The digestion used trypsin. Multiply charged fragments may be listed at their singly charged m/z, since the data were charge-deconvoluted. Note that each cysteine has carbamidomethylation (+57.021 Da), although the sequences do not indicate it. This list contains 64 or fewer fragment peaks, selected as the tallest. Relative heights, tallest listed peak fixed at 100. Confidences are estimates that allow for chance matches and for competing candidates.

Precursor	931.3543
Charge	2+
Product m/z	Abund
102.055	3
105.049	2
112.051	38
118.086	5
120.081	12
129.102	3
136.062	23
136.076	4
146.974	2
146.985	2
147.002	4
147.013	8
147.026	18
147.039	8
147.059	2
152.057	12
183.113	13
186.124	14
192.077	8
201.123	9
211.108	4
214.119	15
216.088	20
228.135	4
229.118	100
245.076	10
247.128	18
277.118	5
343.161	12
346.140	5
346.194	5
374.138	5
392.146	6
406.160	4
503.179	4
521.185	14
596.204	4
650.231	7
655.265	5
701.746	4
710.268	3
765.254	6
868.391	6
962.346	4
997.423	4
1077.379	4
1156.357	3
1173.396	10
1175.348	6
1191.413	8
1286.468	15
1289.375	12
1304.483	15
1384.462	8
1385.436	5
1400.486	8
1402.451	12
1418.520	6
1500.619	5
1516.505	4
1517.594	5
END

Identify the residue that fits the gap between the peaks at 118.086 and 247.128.
The match is glutamate (E): gap 129.042, residue mass 129.043.

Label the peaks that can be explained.
y1 118.09
y2 247.13
y3 346.19
b2 245.08
b3 392.15
b4 521.19
b5 650.23
b6 765.25
b9 1175.35
b10 1289.38
b11 1402.45
b12 1516.51
y2-H2O 229.12
b3-H2O 374.14
b4-H2O 503.18
b8-H3PO4 962.35
b9-H3PO4 1077.38
b10-H3PO4 1191.41
b11-H3PO4 1304.48
b11-H2O 1384.46
b11-NH3 1385.44
b12-H3PO4 1418.52
b13-H3PO4 1517.59
a1 102.06
NV-CO internal 186.12
NV internal 214.12
NI internal 228.14
FE internal 277.12
DNI internal 343.16
FEE internal 406.16
imm(F) 120.08

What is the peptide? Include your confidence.
1. EDFEEDS(+79.97)QDNINVEV (prob. 0.99)

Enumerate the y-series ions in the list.
y1, y2 and y3.

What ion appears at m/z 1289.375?
m/z: 1289.375 | Ion: b10 | Description: the first 10 residues (EDFEEDSQDN), charge 1+